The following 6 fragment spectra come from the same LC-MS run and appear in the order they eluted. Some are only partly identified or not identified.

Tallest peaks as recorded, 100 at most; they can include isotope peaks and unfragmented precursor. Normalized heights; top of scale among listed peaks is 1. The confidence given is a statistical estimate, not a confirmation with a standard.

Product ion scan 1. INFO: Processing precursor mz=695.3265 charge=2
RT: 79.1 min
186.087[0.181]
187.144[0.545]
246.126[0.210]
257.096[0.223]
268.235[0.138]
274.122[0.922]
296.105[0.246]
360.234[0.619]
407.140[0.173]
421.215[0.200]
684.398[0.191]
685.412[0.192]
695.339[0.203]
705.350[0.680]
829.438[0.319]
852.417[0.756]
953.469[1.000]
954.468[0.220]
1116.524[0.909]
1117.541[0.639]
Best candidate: unassigned

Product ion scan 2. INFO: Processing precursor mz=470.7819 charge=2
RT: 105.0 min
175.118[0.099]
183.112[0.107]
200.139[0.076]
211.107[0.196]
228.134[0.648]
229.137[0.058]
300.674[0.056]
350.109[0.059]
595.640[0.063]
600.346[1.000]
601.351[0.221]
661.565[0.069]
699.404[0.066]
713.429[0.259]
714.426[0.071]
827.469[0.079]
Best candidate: LNLPNTVR(me)
Confidence: 0.25
Other possibilities: LNLQPLSR (confidence 0.20); none of these (confidence 0.55)
The fragments do not clearly separate these candidates.
Matched peaks, assuming the first:
- 600.346: y5
- 228.134: b2
- 713.429: y6
- 601.351: y5 isotope
- 211.107: b2-NH3
- 827.469: y7
- 200.139: a2
- 714.426: y6 isotope
- 229.137: b2 isotope
- 300.674: y5++

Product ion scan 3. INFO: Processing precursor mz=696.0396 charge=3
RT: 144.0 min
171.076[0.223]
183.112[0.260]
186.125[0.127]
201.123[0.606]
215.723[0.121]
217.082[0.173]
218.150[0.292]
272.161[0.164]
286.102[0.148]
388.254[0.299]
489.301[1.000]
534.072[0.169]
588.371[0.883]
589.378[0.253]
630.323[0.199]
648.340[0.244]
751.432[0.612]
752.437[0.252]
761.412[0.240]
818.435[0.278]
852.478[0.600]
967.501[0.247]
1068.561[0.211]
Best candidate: (cam)-EVYKALGISTDTYVTGLAK
Confidence: 0.55
Other possibilities: EVYK(cam)ALGISTDTYVTGLAK (confidence 0.10); none of these (confidence 0.35)
The doubt is over which residue is modified.
Matched peaks, assuming the first:
- 489.301: y5
- 588.371: y6
- 751.432: y7
- 201.123: y2-NH3
- 852.478: y8
- 388.254: y4
- 218.150: y2
- 818.435: b7
- 589.378: y6 isotope
- 752.437: y7 isotope
- 967.501: y9
- 648.340: b5
- 761.412: b6
- 1068.561: y10
- 630.323: b5-H2O
- 217.082: internal-TD
- 272.161: internal-TGL

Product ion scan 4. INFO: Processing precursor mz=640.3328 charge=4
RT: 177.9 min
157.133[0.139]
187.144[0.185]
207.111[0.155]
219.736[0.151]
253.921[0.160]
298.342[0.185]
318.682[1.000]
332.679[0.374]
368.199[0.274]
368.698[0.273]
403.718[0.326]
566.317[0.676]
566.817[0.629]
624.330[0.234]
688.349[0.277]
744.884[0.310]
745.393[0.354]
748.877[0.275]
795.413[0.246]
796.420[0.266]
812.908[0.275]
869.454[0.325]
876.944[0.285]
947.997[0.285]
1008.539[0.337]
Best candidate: QGKNVHAAYTLEDFVQSLERPR
Confidence: 0.90
Other possibilities: none
Precursor mass error: -0.6 ppm
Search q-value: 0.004
Matched peaks:
- 566.317: y9++
- 566.817: y9++ isotope
- 332.679: b6++
- 403.718: b8++
- 744.884: y12++
- 876.944: y14++
- 947.997: y16++
- 688.349: y11++
- 368.199: b7++
- 795.413: y13++

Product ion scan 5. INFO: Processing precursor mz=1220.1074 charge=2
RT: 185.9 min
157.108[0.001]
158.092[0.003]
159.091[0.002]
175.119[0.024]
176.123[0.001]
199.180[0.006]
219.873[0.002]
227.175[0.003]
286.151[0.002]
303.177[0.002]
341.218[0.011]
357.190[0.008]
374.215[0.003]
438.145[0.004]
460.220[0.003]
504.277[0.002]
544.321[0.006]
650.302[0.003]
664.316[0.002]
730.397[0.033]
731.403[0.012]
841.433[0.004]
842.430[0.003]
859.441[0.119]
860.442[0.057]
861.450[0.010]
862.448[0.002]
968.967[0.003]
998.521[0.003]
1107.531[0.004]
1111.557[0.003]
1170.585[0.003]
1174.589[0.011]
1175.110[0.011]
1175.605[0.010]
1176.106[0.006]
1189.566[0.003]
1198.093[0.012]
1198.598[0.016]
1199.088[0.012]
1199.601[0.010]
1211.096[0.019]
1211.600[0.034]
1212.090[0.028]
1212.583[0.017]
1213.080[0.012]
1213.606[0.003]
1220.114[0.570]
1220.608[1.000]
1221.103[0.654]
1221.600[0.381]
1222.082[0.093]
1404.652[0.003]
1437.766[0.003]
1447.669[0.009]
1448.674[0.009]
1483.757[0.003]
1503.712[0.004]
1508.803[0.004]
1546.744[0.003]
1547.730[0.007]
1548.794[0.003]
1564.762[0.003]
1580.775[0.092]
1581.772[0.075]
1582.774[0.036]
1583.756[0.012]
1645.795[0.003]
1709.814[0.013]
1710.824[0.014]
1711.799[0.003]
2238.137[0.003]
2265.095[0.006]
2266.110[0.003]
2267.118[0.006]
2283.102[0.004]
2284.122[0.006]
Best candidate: no reliable match

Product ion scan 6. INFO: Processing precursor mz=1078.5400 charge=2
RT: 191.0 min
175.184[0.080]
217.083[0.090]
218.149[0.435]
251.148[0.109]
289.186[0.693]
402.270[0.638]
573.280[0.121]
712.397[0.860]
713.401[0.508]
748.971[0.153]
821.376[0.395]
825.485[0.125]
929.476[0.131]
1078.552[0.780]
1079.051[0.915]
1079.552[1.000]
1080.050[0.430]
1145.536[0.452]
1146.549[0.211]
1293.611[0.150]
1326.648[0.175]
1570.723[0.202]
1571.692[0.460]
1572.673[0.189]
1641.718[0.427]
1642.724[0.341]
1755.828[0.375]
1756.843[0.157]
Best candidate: unknown

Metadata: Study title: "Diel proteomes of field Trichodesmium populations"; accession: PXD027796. Field populations of the nitrogen-fixing cyanobacterium Trichodesmium were sampled over a diel cycle in the subtropical Atlantic to follow day-night oscillations of the proteome. Colonies were collected in biological triplicate at several time points, and the study asks how photosynthesis and nitrogen fixation can occur together during the day. Sample details: organism: Trichodesmium; material: colonies of mixed morphology; setting: open ocean surface, subtropical Atlantic; extract: SDS protein extract, tryptic digest. The protease used was trypsin. Source instrument: Q Exactive HF.